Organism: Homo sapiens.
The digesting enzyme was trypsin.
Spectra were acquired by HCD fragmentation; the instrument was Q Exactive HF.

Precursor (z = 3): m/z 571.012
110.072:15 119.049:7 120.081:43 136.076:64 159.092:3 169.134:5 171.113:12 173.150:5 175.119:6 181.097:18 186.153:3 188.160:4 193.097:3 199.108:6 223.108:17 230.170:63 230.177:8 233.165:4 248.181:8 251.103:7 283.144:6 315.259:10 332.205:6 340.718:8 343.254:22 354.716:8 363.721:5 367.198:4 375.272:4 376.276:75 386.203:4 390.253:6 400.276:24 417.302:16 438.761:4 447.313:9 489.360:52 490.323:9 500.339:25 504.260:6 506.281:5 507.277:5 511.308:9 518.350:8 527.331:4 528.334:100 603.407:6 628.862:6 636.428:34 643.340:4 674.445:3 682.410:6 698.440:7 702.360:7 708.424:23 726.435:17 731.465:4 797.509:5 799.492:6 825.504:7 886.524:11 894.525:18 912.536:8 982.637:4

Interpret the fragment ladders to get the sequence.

Since the precursor at m/z 571.012 has charge 3+, its neutral mass is 1710.014 Da.

y ladder, read from the C-terminal end, beginning with water plus a proton (19.018):
y1 376.276: +357.258 = K(+229.16)
y2 489.360: +113.084 = L/I
y3 636.428: +147.068 = F
y4 799.492: +163.064 = Y
y5 886.524: +87.032 = S
Taking the last y ion from MH+ leaves 824.50 = a gap, left open

Starting from a proton (1.007), the b series reads from the N-terminus:
b1 343.254: +342.247 = L/I with the terminal +229.16
b2 400.276: +57.022 = G
b3 528.334: +128.058 = Q
b5 726.435: +198.101 = a gap that may be P + T (this step gives no order)
b6 825.504: +99.069 = V
b7 912.536: +87.032 = S

These singly charged ions give only part of the sequence: (+229.16)-LGQ[198.101]VSYFLK(+229.16). Mass does not tell L from I, so L stands for either.

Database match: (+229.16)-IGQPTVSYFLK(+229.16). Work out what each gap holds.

198.101: PT, 198.100 by calculation
The peptide's calculated mass is 1710.012 Da.

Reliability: 99%
Peak annotations: 120.08 = imm F, 136.08 = imm Y, 171.11 = int PT-CO, 181.10 = int PT-H2O, 199.11 = int PT, 223.11 = int SY-CO, 230.17 = whole tag, 251.10 = int SY, 315.26 = a1, 343.25 = b1, 376.28 = y1, 400.28 = b2, 489.36 = y2, 500.34 = a3, 511.31 = b3-NH3, 528.33 = b3, 636.43 = y3, 698.44 = a5, 708.42 = b5-H2O, 726.44 = b5, 797.51 = a6, 799.49 = y4, 825.50 = b6, 886.52 = y5, 894.53 = b7-H2O, 912.54 = b7